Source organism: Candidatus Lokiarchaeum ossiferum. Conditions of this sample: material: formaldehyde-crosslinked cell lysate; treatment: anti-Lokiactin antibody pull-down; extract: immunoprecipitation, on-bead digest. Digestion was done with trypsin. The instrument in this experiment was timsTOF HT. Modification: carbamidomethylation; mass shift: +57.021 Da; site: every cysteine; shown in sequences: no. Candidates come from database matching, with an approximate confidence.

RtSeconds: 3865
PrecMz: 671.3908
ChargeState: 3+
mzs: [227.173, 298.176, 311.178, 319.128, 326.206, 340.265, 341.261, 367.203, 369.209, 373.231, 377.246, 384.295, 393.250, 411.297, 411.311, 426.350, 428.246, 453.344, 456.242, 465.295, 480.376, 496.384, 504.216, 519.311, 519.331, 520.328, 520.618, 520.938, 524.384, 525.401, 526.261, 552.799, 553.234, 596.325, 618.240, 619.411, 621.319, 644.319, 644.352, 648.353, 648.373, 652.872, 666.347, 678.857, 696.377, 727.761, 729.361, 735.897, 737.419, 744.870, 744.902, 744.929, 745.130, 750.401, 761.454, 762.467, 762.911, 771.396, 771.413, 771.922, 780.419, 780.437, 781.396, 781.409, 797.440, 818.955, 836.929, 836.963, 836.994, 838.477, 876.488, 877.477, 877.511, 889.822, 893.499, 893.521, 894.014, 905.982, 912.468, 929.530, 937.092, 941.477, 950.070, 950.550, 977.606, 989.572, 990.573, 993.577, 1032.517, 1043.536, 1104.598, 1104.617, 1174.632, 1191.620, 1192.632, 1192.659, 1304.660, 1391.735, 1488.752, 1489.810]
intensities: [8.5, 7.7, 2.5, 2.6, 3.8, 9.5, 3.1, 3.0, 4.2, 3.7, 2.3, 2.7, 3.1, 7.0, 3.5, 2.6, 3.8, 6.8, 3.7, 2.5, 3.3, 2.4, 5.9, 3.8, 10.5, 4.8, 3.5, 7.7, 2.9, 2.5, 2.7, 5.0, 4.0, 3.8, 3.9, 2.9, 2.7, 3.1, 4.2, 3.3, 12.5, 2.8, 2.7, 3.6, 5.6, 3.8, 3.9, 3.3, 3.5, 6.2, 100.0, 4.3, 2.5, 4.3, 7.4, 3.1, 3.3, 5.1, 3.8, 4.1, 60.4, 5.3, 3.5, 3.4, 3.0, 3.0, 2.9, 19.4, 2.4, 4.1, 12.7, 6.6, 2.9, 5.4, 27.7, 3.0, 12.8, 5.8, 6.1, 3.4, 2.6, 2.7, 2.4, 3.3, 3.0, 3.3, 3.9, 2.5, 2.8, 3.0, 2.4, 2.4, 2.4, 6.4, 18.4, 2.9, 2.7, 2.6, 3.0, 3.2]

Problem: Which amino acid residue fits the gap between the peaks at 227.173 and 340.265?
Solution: The peaks are 113.092 apart, matching leucine or isoleucine (L/I) with residue mass 113.084.

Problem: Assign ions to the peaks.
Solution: y4 = 519.331, y5 +E = 648.373, y6 +I = 761.454, y7 +D = 876.488, y8 +I = 989.572, y9 +D = 1104.598, y9(2+) = 552.799, y10 +S = 1191.620, y10(2+) = 596.325, y12 +SL = 1391.735, y12(2+) = 696.377, y13(2+) +P = 744.902, y14(2+) +A = 780.419, y15(2+) +L = 836.963, y16(2+) +I = 893.499, b2 +LL = 227.173, b3 +I = 340.265, b4 +L = 453.344, b5 +A = 524.384, y11-17(2+) = 644.352, y13-18(2+) = 735.897, y14-18(2+) = 771.413, a5 = 496.384, int. PSL = 298.176, int. LILA = 411.297, y8 iso1 = 990.573

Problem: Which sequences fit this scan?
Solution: LLILAPSLSDIDIEPFKK (0.99)

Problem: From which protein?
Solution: Transcription regulator TrmB N-terminal domain-containing protein (NEF87_000855, A0ABY6HMF9), residues 439 to 456.

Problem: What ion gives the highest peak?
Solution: The peak at m/z 744.902 is the ion y13(2+), which here means the last 13 residues (PSLSDIDIEPFKK), charge 2+.